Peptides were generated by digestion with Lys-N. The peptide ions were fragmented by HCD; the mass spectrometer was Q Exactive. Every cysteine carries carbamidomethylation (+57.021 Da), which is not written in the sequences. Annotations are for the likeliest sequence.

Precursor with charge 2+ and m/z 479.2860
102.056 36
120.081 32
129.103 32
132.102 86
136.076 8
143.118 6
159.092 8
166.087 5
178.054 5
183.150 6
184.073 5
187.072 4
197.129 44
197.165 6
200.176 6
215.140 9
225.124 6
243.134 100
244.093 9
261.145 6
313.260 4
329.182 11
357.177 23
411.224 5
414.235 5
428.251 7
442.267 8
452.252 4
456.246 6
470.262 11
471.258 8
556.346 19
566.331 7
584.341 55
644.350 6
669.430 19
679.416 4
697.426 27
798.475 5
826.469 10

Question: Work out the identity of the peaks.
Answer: 132.10 y1, 261.15 y2, 414.24 b4, 471.26 b5, 584.34 b6, 697.43 b7, 826.47 b8, 243.13 y2-H2O, 566.33 b6-H2O, 679.42 b7-H2O, 200.18 a2, 556.35 a6, 669.43 a7, 798.48 a8, 187.07 internal-GE, 244.09 internal-GEG, 357.18 internal-GEGL, 102.06 E immonium

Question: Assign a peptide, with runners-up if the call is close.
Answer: KVGEGLIEL (secure)

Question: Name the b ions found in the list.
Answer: b4, b5, b6, b7 and b8.